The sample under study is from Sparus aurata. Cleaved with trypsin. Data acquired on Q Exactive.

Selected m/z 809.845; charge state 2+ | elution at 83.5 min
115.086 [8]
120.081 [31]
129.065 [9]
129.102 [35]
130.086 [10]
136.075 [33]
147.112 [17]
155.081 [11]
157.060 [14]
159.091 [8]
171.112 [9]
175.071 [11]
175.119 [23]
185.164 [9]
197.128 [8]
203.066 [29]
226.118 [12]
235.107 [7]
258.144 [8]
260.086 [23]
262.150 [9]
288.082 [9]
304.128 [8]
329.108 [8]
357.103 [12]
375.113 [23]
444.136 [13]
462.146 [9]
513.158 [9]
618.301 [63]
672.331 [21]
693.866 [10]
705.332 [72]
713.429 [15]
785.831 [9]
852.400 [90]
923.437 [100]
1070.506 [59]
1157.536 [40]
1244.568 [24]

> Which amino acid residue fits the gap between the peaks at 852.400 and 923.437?
A difference of 71.037 is observed; it matches alanine (A), residue mass 71.037.

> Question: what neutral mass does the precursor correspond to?
Evaluating 2 × (m/z − 1.00728) gives 1617.675 Da.

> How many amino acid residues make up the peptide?
15 residues.

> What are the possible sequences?
SDGDSSFAFSPQMSR (99%)

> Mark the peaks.
175.119 = y(1), 262.150 = y(2), 618.301 = y(5), 705.332 = y(6), 852.400 = y(7), 923.437 = y(8), 1070.506 = y(9), 1157.536 = y(10), 1244.568 = y(11), 203.066 = b(2), 260.086 = b(3), 375.113 = b(4), 462.146 = b(5), 357.103 = b(4)-H2O, 444.136 = b(5)-H2O, 175.071 = a(2), 226.118 = int PQ, 235.107 = int SF, 288.082 = int DGD, 120.081 = Imm-F